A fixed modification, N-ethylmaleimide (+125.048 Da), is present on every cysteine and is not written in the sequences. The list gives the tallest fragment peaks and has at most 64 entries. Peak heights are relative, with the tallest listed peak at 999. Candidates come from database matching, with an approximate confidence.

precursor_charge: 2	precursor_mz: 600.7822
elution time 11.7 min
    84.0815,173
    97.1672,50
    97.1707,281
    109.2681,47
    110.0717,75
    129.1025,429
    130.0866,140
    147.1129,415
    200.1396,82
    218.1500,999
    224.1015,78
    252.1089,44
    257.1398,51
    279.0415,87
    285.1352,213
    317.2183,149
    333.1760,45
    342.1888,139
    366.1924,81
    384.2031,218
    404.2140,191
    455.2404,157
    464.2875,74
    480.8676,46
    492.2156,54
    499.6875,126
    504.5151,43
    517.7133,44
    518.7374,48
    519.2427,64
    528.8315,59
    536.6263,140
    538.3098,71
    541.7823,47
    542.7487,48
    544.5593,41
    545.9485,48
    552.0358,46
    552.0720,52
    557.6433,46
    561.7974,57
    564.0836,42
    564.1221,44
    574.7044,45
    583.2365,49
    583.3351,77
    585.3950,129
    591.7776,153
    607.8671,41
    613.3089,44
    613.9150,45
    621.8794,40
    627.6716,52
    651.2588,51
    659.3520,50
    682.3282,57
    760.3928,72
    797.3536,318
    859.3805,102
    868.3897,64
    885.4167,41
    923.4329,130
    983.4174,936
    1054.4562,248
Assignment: ANRPNEDADAK
How sure: very high
Other contenders: none in contention
Modifications: none
Elemental formula: C47H77N17O20
Monoisotopic mass: 1199.5531 Da
Backbone bonds with an ion: 6 of 10
Protein match: U5 small nuclear ribonucleoprotein 200 kDa helicase (Brr2, Q9VUV9)
Position in protein: 1690-1700
Taxon: Drosophila melanogaster
Order taken from the database: A1-R3, P4-E6
Fragment annotation: 147.1129 (y1+), 218.1500 (y2+), 333.1760 (y3+), 404.2140 (y4+), 519.2427 (y5+), 859.3805 (y8+), 342.1888 (b3+), 682.3282 (b6+), 797.3536 (b7+), 868.3897 (b8+), 983.4174 (b9+), 492.2156 (b9++), 1054.4562 (b10+), 129.1025 (y1-H2O+), 130.0866 (y1-NH3+), 200.1396 (y2-H2O+), 591.7776 (prec-H2O++), 84.0815 (imm. K-NH3)

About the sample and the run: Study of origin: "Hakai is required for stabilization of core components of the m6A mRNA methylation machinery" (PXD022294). Organism(s): Drosophila melanogaster. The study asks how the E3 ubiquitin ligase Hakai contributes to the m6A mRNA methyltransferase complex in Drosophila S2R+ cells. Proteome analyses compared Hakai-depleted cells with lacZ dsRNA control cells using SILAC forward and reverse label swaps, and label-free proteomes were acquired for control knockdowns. The protease used was trypsin. Recorded with HCD fragmentation (instrument: Q Exactive Plus).